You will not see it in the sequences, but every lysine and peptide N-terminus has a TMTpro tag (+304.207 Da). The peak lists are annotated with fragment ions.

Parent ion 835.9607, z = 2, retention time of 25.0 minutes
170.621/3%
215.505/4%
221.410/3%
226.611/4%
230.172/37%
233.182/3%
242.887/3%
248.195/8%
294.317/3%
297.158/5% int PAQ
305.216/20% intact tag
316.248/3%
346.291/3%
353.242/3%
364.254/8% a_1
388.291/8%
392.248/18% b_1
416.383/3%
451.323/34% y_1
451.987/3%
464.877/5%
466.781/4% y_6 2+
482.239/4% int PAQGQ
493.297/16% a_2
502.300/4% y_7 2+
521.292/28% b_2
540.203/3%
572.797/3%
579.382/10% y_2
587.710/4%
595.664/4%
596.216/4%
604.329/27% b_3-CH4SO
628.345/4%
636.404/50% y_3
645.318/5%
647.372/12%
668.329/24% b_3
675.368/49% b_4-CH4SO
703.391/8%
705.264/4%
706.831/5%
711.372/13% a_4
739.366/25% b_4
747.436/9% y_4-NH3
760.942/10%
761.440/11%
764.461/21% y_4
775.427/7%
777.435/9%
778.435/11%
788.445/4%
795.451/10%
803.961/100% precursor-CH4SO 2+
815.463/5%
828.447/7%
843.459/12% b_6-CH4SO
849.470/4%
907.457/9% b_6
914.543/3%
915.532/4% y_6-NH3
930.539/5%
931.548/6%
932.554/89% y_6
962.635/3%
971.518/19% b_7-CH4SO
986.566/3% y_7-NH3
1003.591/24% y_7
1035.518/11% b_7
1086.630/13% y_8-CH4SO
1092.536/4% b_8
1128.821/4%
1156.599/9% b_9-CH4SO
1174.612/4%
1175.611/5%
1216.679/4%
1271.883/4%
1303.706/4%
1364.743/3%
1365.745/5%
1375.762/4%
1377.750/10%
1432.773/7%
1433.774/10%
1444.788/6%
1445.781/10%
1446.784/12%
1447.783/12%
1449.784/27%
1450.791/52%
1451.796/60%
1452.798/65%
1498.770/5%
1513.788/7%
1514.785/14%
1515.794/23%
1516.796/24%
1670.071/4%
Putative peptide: SEM[+15.9949]APAQGQK
Confidence in the match: 0.99
PTMs: oxidation on M3
Elemental formula: C58[13C]14H121N15[15N]4O23S
Theoretical neutral mass: 1669.8955 Da
Mass error: +6.8 ppm
Intensity explained: 51%
Cleavages seen: 8 of 9
Protein match: Ribosome-binding protein 1 (Rrbp1, Q99PL5)
Protein's organism: Mus musculus
Measured neutral mass: 1669.907 Da

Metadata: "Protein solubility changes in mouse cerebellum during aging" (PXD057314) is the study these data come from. The sample originates from Mus musculus. Conditions of this sample: run type: fraction series; material: cerebellum; fraction: 64. Proteolysis was carried out with trypsin. Instrument: Orbitrap Exploris 480; fragmentation: HCD.